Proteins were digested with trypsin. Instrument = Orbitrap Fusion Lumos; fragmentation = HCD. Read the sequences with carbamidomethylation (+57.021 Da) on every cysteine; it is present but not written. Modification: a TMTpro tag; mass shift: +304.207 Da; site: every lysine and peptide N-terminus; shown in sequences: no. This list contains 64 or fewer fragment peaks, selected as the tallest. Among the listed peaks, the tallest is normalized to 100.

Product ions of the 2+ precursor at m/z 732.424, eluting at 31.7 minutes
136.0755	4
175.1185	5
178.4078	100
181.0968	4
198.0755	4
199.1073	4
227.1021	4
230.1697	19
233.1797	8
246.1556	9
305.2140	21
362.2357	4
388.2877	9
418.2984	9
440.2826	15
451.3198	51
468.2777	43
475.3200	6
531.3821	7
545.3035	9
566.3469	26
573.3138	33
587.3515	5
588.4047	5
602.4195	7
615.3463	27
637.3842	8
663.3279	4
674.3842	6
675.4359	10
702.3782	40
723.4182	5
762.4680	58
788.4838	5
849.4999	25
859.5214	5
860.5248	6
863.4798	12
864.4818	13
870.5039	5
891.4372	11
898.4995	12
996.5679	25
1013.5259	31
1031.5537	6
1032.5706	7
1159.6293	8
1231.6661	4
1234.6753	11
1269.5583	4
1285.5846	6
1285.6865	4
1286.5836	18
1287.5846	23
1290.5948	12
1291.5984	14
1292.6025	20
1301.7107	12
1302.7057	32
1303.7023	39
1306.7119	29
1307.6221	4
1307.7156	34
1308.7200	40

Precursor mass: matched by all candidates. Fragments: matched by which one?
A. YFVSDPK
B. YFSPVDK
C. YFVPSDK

B - YFSPVDK. Looking at matched b and y ions, we get 6 for A, 10 for B and 8 for C.

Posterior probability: 0.95
Interpreted peaks: 136.08 -> Imm-Y, 305.21 -> intact tag, 440.28 -> a1, 451.32 -> y1, 468.28 -> b1, 566.35 -> y2, 587.35 -> a2, 615.35 -> b2, 674.38 -> a3, 702.38 -> b3, 723.42 -> precursor-18^2, 762.47 -> y4, 849.50 -> y5, 870.50 -> a5, 898.50 -> b5, 996.57 -> y6, 1013.53 -> b6